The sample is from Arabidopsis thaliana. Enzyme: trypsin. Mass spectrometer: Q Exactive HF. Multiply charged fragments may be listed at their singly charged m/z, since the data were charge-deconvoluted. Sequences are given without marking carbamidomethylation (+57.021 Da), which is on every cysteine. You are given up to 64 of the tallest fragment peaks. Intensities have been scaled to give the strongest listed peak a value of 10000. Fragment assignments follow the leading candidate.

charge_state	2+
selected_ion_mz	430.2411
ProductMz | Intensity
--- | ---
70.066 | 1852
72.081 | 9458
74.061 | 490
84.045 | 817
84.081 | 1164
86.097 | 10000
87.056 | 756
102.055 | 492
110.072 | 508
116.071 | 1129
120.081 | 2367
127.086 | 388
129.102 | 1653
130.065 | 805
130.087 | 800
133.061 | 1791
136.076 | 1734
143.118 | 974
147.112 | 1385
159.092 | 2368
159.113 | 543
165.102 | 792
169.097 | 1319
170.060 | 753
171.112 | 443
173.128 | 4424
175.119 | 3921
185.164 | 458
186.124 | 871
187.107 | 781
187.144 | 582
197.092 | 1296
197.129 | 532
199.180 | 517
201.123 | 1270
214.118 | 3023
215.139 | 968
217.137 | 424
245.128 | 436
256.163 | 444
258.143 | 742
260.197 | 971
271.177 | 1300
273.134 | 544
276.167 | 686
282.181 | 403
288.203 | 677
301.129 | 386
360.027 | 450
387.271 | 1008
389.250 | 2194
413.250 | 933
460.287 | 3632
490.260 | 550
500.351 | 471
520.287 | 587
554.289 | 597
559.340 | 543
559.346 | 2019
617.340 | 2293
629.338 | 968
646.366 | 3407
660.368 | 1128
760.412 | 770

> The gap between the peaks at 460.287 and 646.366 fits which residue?
Observed difference: 186.079. Matching residue: tryptophan (W). Residue mass: 186.079.

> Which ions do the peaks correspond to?
175.119 (y1), 276.167 (y2), 389.250 (y3), 460.287 (y4), 646.366 (y5), 760.412 (y6), 214.118 (b2), 629.338 (y5-NH3), 197.092 (b2-NH3), 186.124 (a2), 187.144 (internal-LT-CO), 197.129 (internal-LT-H2O), 215.139 (internal-LT), 273.134 (internal-NW-CO), 301.129 (internal-NW), 72.081 (imm V), 74.061 (imm T), 86.097 (imm L/I), 87.056 (imm N), 159.092 (imm W)

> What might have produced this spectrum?
1. VNWALTR, probability 0.99

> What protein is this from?
RNA polymerase II C-terminal domain phosphatase-like 3 (CPL3, Q8LL04), residues 1206 to 1212 (shared; other genes: 3).